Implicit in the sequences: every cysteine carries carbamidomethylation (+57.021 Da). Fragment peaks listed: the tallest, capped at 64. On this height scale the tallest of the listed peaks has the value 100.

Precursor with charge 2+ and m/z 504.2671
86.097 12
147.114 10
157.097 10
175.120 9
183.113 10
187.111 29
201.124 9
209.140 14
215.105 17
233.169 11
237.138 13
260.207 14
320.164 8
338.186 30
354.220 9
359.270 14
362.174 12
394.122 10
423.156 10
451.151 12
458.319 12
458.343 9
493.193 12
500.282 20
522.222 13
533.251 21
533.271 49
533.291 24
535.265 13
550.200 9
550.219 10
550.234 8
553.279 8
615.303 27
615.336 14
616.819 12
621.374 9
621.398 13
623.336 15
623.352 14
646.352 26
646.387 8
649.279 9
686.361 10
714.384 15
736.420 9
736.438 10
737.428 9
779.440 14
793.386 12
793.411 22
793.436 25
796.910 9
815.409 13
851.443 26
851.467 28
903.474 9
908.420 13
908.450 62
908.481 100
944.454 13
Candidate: VGDDYVVLK [90%]
PTMs: none
Precursor error: -13.7 ppm
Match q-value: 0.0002
Protein's organism: Homo sapiens
Explained peaks: 908.481 = y8, 851.443 = y7, 359.270 = y3, 522.222 = a5, 621.398 = y5, 86.097 = immonium L/I, 493.193 = int DDYV, 451.151 = int GDDY, 147.114 = y1, 550.219 = b5, 157.097 = b2, 458.343 = y4, 649.279 = b6, 736.420 = y6

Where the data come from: This sample is of Homo sapiens origin. The enzyme used for digestion was trypsin. Data acquired on TripleTOF 5600.